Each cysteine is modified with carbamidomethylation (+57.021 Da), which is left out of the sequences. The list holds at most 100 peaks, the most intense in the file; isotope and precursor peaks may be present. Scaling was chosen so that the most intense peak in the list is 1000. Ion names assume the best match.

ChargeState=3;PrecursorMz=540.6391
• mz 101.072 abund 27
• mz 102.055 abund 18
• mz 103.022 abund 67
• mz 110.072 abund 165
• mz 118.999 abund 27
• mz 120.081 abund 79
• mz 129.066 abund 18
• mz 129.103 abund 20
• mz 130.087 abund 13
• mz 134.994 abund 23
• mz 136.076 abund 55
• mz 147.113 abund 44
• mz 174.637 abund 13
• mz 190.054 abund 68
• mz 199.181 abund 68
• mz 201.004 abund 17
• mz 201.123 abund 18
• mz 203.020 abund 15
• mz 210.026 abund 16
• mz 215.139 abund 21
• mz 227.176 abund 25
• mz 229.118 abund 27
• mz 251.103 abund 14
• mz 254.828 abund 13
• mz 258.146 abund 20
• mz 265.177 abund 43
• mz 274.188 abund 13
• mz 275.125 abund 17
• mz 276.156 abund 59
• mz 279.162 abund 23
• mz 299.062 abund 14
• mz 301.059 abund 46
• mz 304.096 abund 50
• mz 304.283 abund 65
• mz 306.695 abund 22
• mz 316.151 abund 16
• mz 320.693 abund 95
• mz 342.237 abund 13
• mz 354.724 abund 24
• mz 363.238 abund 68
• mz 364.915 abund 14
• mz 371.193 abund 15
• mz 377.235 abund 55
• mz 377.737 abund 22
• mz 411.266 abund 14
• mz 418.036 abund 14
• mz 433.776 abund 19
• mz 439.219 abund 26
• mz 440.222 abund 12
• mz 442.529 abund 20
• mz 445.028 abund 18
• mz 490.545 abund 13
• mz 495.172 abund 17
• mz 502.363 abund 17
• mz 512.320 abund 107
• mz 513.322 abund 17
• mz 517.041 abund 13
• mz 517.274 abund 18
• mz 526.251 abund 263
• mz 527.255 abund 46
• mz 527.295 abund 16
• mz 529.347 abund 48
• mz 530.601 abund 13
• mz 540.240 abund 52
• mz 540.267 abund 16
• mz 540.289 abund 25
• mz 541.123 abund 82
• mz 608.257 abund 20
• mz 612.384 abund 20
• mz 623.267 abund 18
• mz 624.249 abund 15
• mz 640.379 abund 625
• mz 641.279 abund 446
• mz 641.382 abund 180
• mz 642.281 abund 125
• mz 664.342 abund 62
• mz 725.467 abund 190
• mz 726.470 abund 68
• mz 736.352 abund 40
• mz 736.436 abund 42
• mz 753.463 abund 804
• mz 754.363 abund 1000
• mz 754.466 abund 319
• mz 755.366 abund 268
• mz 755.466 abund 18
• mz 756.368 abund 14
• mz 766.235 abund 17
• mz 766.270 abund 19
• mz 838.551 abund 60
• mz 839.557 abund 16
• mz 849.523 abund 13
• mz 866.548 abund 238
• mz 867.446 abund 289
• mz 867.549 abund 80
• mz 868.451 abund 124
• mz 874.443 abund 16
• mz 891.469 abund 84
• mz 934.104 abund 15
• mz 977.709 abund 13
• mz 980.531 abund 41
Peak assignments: 101.07 = immonium Q, 102.06 = immonium E, 129.10 = y1-H2O, 130.09 = y1-NH3, 136.08 = immonium Y, 147.11 = y1, 199.18 = internal LI-CO, 201.12 = internal ID-CO, 227.18 = internal LI, 229.12 = internal ID, 251.10 = internal SY, 258.15 = y2-H2O, 276.16 = y2, 316.15 = internal IDS, 320.69 = b5++, 371.19 = internal LEQ, 377.24 = b6++, 377.74 = b6++ isotope, 433.78 = b7++, 439.22 = y3, 440.22 = y3 isotope, 495.17 = internal DSYE, 512.32 = b4, 513.32 = b4 isotope, 526.25 = y4, 527.26 = y4 isotope, 527.30 = internal RLEQ, 612.38 = a5, 623.27 = y5-H2O, 624.25 = y5-NH3, 640.38 = b5, 641.28 = y5, 641.38 = b5 isotope, 642.28 = y5 isotope, 725.47 = a6, 726.47 = a6 isotope, 736.35 = y6-H2O, 736.44 = b6-NH3, 753.46 = b6, 754.36 = y6, 754.47 = b6 isotope, 755.37 = y6 isotope, 755.47 = b6 2nd isotope, 756.37 = y6 2nd isotope, 838.55 = a7, 839.56 = a7 isotope, 849.52 = b7-NH3, 866.55 = b7, 867.45 = y7, 867.55 = b7 isotope, 868.45 = y7 isotope, 980.53 = y8
Top candidate: IRLEQLIIDSYEK
P(correct): 99%
Formula: C73H122N18O23
Precursor error: +1.5 ppm
Backbone bonds with an ion: 9 of 12
From protein: DNA mismatch repair protein Mlh3 (MLH3, Q9UHC1)
Taxon: Homo sapiens
Precursor neutral mass: 1618.895 Da
Residues whose order the peaks leave open: I1-E4

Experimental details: Source organism: Homo sapiens. Sample details: strain: U2OS; material: cells; method: Q Exactive HF; fraction: F4. Enzyme: trypsin. The experiment used HCD for fragmentation.